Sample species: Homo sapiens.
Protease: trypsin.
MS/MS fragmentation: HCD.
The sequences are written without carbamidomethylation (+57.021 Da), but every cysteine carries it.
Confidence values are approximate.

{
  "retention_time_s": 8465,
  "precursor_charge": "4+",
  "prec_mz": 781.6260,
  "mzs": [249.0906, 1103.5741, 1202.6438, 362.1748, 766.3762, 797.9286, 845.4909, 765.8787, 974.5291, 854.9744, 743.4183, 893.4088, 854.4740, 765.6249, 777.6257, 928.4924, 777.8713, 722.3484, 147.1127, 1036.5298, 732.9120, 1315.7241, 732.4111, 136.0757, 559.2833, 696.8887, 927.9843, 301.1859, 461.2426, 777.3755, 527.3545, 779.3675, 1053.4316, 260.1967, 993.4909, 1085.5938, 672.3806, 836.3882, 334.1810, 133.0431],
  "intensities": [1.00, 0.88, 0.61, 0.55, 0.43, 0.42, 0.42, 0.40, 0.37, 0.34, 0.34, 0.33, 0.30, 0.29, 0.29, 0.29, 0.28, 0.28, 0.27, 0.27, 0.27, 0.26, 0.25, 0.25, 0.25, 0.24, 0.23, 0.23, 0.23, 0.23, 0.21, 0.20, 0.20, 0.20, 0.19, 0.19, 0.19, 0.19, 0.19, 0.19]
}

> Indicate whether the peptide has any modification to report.
Yes. On the peptide: oxidation on M13.

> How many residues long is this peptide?
Residue count: 29.

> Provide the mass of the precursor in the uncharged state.
With 1.00728 as the proton mass, (m/z − 1.00728) × 4 = 3122.475 Da.

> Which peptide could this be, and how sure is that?
- DSRTVYGGGCSEM[+15.9949]LMAHAVTQLANRTPGK | 98%

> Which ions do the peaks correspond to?
immonium C(cam)	133.0431
immonium Y	136.0757
y1	147.1127
y3	301.1859
b5	559.2833
y6	672.3806
y13^2	696.8887
b6	722.3484
y14^2	732.4111
y14^2 isotope	732.9120
y7	743.4183
parent-64^4	765.6249
parent-64^4 isotope	765.8787
parent-17^4	777.3755
parent-17^4 isotope	777.6257
parent-17^4 2nd isotope	777.8713
b7	779.3675
y15^2	797.9286
b8	836.3882
y16^2	854.4740
y16^2 isotope	854.9744
b9	893.4088
y17^2	927.9843
y17^2 isotope	928.4924
b10	1053.4316
y10	1085.5938

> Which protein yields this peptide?
T-complex protein 1 subunit beta (CCT2, P78371), residues 403 to 431.

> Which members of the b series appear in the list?
b5, b6, b7, b8, b9 and b10.